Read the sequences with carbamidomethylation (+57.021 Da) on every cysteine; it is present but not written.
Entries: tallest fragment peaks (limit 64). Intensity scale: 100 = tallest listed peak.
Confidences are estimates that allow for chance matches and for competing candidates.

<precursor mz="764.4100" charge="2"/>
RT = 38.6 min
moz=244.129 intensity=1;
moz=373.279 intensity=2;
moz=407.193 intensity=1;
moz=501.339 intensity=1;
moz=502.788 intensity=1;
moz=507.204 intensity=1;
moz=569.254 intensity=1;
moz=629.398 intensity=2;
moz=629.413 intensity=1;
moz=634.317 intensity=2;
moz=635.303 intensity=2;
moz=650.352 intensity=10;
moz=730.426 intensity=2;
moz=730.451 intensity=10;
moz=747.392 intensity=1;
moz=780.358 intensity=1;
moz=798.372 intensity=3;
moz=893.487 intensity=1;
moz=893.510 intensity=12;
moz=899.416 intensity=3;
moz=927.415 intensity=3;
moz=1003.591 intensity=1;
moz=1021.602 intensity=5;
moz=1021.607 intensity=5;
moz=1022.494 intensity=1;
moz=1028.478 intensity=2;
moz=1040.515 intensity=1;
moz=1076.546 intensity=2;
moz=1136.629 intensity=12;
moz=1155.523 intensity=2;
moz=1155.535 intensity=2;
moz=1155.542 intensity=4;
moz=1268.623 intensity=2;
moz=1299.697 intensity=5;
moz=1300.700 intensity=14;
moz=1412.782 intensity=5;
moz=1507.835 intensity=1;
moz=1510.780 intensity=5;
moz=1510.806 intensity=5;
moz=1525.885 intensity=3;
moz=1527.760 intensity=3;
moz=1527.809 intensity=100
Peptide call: DIYDKYTQQILK
ID confidence: almost certain, 99%
Formula: C70H110N16O22
Calculated mass: 1526.7981 Da
Mass error: +4.8 ppm
Matched intensity: 75%
Organism: Chryseobacterium nematophagum
Peak labels: y3 +ILK 373.279, y4 +Q 501.339, y5 +Q 629.398, y6 +T 730.451, y7 +Y 893.510, y8 +K 1021.602, y9 +D 1136.629, y10 +Y 1299.697, y10 2+ 650.352, y11 +I 1412.782, b4 507.204, b5 +K 635.303, b6 +Y 798.372, b7 +T 899.416, b9 +QQ 1155.535, b10 +I 1268.623, y8-H2O 1003.591, y8-NH3 2+ 502.788, b6-H2O 780.358, b9-H2O 2+ 569.254, precursor 1527.809, internal-YDK 407.193

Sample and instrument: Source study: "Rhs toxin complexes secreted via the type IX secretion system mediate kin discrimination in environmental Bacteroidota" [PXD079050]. Sampled organism(s): Chryseobacterium nematophagum. Conditions of this sample: material: culture supernatant (secreted proteins); time: overnight culture; extract: TCA precipitation. Peptides were produced with trypsin as the protease. Instrument used: timsTOF HT.